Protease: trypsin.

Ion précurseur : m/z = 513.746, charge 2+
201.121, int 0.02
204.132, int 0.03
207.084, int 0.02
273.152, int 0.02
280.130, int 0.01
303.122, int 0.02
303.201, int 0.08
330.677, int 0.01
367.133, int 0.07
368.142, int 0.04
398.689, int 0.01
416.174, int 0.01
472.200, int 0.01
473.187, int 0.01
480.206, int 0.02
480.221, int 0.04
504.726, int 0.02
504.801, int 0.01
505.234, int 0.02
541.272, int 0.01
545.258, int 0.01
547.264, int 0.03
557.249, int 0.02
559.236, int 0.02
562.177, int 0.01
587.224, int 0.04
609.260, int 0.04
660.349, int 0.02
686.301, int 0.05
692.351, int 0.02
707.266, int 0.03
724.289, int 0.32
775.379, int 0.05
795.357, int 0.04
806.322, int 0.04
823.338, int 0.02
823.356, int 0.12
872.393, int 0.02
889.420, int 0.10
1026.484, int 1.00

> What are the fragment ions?
204.132 -> y2 +GK, 303.201 -> y3 +V, 547.264 -> y5 +ED, 660.349 -> y6 +L, 330.677 -> y6^2+, 775.379 -> y7 +D, 889.420 -> y8 +N, 367.133 -> b3 +HND, 480.221 -> b4 +L, 609.260 -> b5 +E, 724.289 -> b6 +D, 823.356 -> b7 +V, 872.393 -> y8-17, 707.266 -> b6-17, 806.322 -> b7-17, 795.357 -> a7, 505.234 -> p-17^2+, 1026.484 -> p, 472.200 -> internal-NDLE, 473.187 -> internal-DLED

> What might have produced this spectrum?
  HNDLEDVGK (almost certain, 99%)

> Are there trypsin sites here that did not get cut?
Zero missed sites.

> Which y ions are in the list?
y2, y3, y5, y6, y7 and y8.

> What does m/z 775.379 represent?
What appears at m/z 775.379 is y7, namely the last 7 residues (DLEDVGK), charge 1+.

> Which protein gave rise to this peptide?
Alanine--tRNA ligase, mitochondrial (ALA1, P40825), residues 111 to 119.